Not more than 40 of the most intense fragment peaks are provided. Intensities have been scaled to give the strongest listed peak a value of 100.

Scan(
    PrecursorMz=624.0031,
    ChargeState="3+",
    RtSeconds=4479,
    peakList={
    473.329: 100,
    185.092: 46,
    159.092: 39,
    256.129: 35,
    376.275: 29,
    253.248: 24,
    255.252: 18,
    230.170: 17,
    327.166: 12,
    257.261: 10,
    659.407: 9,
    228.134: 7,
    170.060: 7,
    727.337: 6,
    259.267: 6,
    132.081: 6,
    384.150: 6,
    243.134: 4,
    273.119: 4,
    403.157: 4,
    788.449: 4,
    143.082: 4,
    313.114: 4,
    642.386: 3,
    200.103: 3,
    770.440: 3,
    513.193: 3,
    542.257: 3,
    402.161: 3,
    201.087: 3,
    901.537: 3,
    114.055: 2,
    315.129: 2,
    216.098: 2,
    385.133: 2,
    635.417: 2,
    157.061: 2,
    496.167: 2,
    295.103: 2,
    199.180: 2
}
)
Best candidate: [+42.0106]-AAAAQSNAELLEWPK[+229.1629] [99%]
Mods: acetylation on the N-terminus and a TMT 6/10/11-plex tag on K15
Calculated monoisotopic mass: 1868.9835 Da
Bond coverage: 11 of 14
Neutral mass: 1868.987 Da
Annotation:
y1: 376.28
y2: 473.33
y3: 659.41
y4: 788.45
y5: 901.54
b1: 114.06
b2: 185.09
b3: 256.13
b4: 327.17
b6: 542.26
b8: 727.34
y3-NH3: 642.39
y4-H2O: 770.44
a3: 228.13
internal AA: 143.08
internal AQ: 200.10
internal AE: 201.09
internal QS: 216.10
internal EL: 243.13
internal SNA: 273.12
internal NAE: 315.13
internal SNAE: 402.16
imm W: 159.09
cleaved tag: 230.17

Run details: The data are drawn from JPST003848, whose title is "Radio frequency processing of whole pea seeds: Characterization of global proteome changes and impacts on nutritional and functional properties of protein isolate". The sample was sourced from Lathyrus oleraceus subsp. oleraceus. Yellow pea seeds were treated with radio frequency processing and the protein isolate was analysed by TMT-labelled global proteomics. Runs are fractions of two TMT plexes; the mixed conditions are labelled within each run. The sample: material: seed protein isolate. The digesting enzyme was trypsin. Acquisition instrument: Q Exactive.